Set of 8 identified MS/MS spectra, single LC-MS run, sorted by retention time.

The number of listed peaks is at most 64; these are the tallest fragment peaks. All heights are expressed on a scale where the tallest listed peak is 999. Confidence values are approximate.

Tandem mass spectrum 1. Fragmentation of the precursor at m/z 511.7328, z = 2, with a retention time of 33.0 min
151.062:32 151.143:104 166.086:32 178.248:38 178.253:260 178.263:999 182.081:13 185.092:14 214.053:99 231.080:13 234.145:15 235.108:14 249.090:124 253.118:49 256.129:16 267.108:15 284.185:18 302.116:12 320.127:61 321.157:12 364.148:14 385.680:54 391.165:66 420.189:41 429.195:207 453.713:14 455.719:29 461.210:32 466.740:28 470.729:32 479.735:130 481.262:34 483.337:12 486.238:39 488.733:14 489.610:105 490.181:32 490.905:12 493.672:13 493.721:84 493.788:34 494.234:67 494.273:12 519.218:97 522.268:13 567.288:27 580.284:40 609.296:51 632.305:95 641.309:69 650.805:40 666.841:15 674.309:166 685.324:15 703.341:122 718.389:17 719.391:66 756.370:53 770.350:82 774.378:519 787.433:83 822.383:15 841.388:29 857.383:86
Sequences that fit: {"TM[Oxidation]AAIHESF": 0.99}
Modifications: oxidation on M2 | Calculated monoisotopic mass: 1021.4539 Da | Taxon: Homo sapiens | Residues whose order the peaks leave open: none
Labelled peaks: 166.086 y1; 185.092 b2-CH4SO; 231.080 b2-H2O; 235.108 y2-H2O; 249.090 b2; 253.118 y2; 256.129 b3-CH4SO; 267.108 int HE; 302.116 b3-H2O; 320.127 b3; 321.157 b6^2+; 364.148 y3-H2O; 385.680 b7^2+; 391.165 b4; 420.189 b8-H2O^2+; 429.195 b8^2+; 461.210 y8^2+; 479.735 parent-CH4SO^2+; 486.238 b5-H2O; 519.218 y4; 632.305 y5; 641.309 b6; 685.324 y6-H2O; 703.341 y6; 756.370 y7-H2O; 770.350 b7; 774.378 y7; 857.383 b8

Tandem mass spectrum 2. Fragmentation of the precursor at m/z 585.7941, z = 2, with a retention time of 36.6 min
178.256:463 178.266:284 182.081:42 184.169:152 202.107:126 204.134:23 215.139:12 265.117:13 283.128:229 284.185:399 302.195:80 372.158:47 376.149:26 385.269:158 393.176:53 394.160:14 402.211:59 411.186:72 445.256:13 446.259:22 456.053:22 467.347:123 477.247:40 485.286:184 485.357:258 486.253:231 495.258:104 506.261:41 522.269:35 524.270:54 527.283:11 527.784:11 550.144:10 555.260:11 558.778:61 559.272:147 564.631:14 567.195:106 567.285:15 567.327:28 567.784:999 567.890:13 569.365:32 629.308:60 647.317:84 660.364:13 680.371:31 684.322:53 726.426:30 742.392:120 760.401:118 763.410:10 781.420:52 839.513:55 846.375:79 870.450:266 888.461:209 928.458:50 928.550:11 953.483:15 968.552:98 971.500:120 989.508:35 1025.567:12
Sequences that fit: {"EIM[Oxidation]TRIQTY": 0.99}
Modifications: oxidation on M3 | Calculated monoisotopic mass: 1169.5751 Da | Taxon: Homo sapiens | Residues whose order the peaks leave open: E1-I2
Labelled peaks: 182.081 y1; 215.139 a2; 265.117 y2-H2O; 283.128 y2; 372.158 b3-H2O; 393.176 y3-H2O; 394.160 y3-NH3; 411.186 y3; 486.253 b8-H2O^2+; 495.258 b8^2+; 506.261 y4-H2O; 524.270 y4; 629.308 b5-H2O; 647.317 b5; 680.371 y5; 742.392 b6-H2O; 760.401 b6; 763.410 y6-H2O; 781.420 y6; 870.450 b7-H2O; 888.461 b7; 928.458 y7; 971.500 b8-H2O; 989.508 b8

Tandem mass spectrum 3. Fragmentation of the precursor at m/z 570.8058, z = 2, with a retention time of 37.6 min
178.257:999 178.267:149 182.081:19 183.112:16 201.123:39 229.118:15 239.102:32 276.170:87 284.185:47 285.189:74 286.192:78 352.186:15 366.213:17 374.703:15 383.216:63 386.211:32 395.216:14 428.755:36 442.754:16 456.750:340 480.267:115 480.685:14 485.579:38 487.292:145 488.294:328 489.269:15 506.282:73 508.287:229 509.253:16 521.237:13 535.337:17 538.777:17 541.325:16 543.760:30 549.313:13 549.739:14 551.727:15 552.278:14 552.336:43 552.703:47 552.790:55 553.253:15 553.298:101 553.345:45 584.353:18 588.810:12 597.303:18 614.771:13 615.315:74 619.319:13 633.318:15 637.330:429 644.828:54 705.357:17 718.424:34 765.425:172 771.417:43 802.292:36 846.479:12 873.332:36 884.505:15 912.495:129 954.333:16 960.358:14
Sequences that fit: {"EVFKERIGY": 0.99}
Modifications: none | Calculated monoisotopic mass: 1139.5975 Da | Residues whose order the peaks leave open: none
Labelled peaks: 182.081 y1; 201.123 a2; 229.118 b2; 239.102 y2; 276.170 int FK; 352.186 y3; 374.703 y6-NH3^2+; 383.216 y6^2+; 386.211 b6-H2O^2+; 395.216 b6^2+; 442.754 b7-H2O^2+; 456.750 y7^2+; 480.267 b8^2+; 506.282 y8^2+; 508.287 y4; 615.315 b5-H2O; 619.319 y5-H2O; 633.318 b5; 637.330 y5; 765.425 y6; 771.417 b6-H2O; 884.505 b7-H2O; 912.495 y7

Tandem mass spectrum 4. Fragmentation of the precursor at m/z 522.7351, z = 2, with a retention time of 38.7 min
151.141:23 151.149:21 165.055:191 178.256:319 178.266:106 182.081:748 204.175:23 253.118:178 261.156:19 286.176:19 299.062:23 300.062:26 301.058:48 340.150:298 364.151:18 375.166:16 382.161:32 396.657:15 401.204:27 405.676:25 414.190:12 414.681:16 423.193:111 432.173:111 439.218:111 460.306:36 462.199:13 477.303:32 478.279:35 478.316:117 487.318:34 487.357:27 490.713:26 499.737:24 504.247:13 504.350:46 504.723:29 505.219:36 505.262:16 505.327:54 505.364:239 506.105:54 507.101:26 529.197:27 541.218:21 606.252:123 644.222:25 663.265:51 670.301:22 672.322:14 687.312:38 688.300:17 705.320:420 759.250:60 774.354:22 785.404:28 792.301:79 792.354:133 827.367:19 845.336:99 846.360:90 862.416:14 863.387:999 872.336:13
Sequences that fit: {"YPNSGSVSAY": 0.95}
Modifications: none | Calculated monoisotopic mass: 1043.4560 Da | Taxon: Homo sapiens | Residues whose order the peaks leave open: Y1-N3, G5-S6
Labelled peaks: 182.081 y1; 253.118 y2; 340.150 y3; 375.166 b3; 439.218 y4; 462.199 b4; 606.252 b6; 670.301 y7; 687.312 b7-H2O; 688.300 b7-NH3; 705.320 b7; 792.354 b8; 846.360 b9-NH3; 863.387 b9
Probably co-isolated: TAIDDM[Oxidation]EAY (2+, m/z 522.71): 286.176 b3; 382.161 y3; 401.204 b4; 529.197 y4; 644.222 y5; 663.265 b6; 759.250 y6; 872.336 y7

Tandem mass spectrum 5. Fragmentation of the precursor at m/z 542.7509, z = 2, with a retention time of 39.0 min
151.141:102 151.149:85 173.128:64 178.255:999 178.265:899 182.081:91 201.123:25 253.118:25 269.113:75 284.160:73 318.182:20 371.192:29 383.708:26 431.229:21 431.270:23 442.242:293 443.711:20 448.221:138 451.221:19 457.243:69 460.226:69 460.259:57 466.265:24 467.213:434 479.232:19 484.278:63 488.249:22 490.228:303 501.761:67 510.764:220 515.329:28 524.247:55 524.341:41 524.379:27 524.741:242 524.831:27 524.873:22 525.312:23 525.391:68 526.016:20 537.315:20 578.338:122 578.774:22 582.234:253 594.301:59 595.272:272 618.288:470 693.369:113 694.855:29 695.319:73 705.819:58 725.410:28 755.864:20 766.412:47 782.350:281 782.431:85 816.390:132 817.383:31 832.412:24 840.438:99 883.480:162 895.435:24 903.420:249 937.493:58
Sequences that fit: {"SPYAAQPTSY": 0.90}
Modifications: none | Calculated monoisotopic mass: 1083.4873 Da | Taxon: Homo sapiens | Residues whose order the peaks leave open: S1-A5, P7-T8
Labelled peaks: 182.081 y1; 269.113 y2; 467.213 y4; 490.228 b5; 595.272 y5; 618.288 b6; 816.390 b8; 903.420 b9
Probably co-isolated: M[Oxidation]PFVRGQSF (2+, m/z 542.76): 253.118 y2; 594.301 y5; 693.369 y6; 832.412 b7; 840.438 y7; 937.493 y8

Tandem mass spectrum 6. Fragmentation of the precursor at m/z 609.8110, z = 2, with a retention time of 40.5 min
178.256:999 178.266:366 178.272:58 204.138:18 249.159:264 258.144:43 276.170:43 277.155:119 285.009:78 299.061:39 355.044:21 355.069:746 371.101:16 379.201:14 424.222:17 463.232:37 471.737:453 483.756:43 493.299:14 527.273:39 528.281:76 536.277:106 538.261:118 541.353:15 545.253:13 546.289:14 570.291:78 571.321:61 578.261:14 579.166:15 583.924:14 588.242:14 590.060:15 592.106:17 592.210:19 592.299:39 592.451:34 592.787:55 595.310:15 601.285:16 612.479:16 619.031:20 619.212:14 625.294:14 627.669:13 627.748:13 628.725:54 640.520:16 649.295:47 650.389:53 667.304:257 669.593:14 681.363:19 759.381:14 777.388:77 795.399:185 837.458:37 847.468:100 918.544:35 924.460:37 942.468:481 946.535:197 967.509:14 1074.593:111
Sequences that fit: {"YIFKERESF": 0.99}
Modifications: none | Calculated monoisotopic mass: 1217.6081 Da | Taxon: Homo sapiens | Residues whose order the peaks leave open: none
Labelled peaks: 249.159 a2; 277.155 b2; 424.222 b3; 471.737 y7^2+; 483.756 b7^2+; 527.273 b8^2+; 528.281 y8^2+; 538.261 y4; 649.295 y5-H2O; 667.304 y5; 681.363 b5; 777.388 y6-H2O; 795.399 y6; 837.458 b6; 924.460 y7-H2O; 942.468 y7

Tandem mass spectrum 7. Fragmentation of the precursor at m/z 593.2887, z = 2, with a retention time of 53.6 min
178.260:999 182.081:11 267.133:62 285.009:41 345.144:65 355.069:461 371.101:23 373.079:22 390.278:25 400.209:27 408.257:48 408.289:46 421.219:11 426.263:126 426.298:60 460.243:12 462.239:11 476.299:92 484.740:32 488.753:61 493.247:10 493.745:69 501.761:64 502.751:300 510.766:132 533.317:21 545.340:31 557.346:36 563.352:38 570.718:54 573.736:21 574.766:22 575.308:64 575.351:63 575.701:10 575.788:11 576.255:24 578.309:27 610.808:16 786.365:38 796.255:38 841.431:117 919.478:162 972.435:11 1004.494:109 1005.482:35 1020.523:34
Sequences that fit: {"GRWPGSSLYY": 0.90}
Modifications: none | Calculated monoisotopic mass: 1184.5615 Da | Taxon: Homo sapiens | Residues whose order the peaks leave open: G1-W3, P4-L8
Labelled peaks: 182.081 y1; 345.144 y2; 400.209 b3; 421.219 b8^2+; 493.745 b9-H2O^2+; 502.751 b9^2+; 786.365 y7; 841.431 b8; 1004.494 b9

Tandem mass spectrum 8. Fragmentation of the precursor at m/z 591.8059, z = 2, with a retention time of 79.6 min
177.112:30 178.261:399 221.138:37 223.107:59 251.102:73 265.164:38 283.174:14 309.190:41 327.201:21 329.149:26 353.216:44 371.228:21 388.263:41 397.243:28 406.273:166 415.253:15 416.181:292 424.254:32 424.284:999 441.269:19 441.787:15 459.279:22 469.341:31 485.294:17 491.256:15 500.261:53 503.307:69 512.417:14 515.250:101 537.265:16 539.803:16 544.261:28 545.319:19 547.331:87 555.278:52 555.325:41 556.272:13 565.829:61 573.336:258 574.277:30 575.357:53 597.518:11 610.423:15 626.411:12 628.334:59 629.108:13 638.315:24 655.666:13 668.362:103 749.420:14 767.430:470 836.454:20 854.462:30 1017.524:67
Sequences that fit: {"EVPTQLVSYF": 0.99}
Modifications: none | Calculated monoisotopic mass: 1181.5968 Da | Taxon: Homo sapiens | Residues whose order the peaks leave open: E1-Q5
Labelled peaks: 329.149 y2; 416.181 y3; 515.250 y4; 537.265 b5-H2O; 555.278 b5; 628.334 y5; 668.362 b6; 749.420 b7-H2O; 767.430 b7; 836.454 b8-H2O; 854.462 b8; 1017.524 b9

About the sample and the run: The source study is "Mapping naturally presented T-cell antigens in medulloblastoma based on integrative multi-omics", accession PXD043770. The sample originates from Homo sapiens. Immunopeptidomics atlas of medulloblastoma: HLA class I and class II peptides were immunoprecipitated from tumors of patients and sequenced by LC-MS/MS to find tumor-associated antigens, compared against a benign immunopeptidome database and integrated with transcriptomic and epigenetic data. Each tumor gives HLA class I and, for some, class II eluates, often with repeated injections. Sample conditions: material: brain tumor tissue; clinical group: medulloblastoma; extract: HLA class I immunoprecipitation (W6/32). Enzyme: none (no digestion step). Instrument: Orbitrap Fusion Lumos; fragmentation: CID.